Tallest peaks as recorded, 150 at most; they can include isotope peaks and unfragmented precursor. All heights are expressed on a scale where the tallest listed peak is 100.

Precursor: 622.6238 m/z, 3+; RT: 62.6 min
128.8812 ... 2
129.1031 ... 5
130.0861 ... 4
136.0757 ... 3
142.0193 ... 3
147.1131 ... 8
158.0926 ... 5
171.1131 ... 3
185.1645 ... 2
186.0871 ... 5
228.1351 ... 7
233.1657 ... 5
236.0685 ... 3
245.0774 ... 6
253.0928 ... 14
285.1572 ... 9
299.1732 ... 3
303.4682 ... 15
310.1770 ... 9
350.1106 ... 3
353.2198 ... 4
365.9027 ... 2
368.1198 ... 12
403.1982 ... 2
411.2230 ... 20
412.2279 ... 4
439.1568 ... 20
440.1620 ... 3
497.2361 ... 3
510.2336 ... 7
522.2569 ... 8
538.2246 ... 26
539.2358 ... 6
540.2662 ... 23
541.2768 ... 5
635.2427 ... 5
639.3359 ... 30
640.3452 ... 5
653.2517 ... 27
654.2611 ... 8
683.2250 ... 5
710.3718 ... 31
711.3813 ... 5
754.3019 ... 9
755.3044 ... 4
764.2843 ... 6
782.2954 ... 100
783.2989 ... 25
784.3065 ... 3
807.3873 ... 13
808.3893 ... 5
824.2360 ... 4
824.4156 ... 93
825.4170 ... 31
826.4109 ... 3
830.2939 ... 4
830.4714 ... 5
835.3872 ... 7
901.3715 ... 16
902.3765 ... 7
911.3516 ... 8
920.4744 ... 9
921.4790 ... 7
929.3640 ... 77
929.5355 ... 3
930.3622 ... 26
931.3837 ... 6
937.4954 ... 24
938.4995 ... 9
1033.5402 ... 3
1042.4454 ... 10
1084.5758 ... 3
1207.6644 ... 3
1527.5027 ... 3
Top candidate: DHDAVDEFINAVETYK, probability 99%
Modified residues: none
Elemental formula: C82H120N20O30
Precursor error: +0.9 ppm
Explained intensity: 88%
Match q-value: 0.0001
Source protein: Activity-regulated cytoskeleton associated protein 2 (Arc2, Q7JV70)
Location: 44-59
Organism: Drosophila melanogaster
Precursor neutral mass: 1864.850 Da
Order taken from the database: D1-H2
Peak labels: b7 (782.2954); y7 (824.4156); b8 (929.3640); y6 (710.3718); y7 iso1 (825.4170); y5 (639.3359); b6 (653.2517); b8 iso1 (930.3622); b5 (538.2246); b7 iso1 (783.2989); y8 (937.4954); y4 (540.2662); b4 (439.1568); y3 (411.2230); a8 (901.3715); b2 (253.0928); y14^2 (807.3873); b3 (368.1198); b9 (1042.4454); y8-NH3 (920.4744); y2 (310.1770); a7 (754.3019); internal NAV (285.1572); y8 iso1 (938.4995); y1 (147.1131); y4-H2O (522.2569); b6 iso1 (654.2611); b8-H2O (911.3516); y8-NH3 iso1 (921.4790); internal IN (228.1351); a8 iso1 (902.3765); a5 (510.2336); b7-H2O (764.2843); internal DE (245.0774); internal NA (186.0871); y6 iso1 (711.3813); y5 iso1 (640.3452); b6-H2O (635.2427); internal NA-CO (158.0926); y1-H2O (129.1031); y3 iso1 (412.2279); a7 iso1 (755.3044); y1-NH3 (130.0861); internal INA (299.1732); b4 iso1 (440.1620); immonium Y (136.0757); y9 (1084.5758); b3-H2O (350.1106); b7 iso2 (784.3065); internal AV (171.1131)

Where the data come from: Species of origin: Drosophila melanogaster. Sample details: material: cultured cells; medium: Schneider's Drosophila medium; time: 48 h. Protein digestion was performed with trypsin. Spectra were recorded on Q Exactive HF using HCD fragmentation.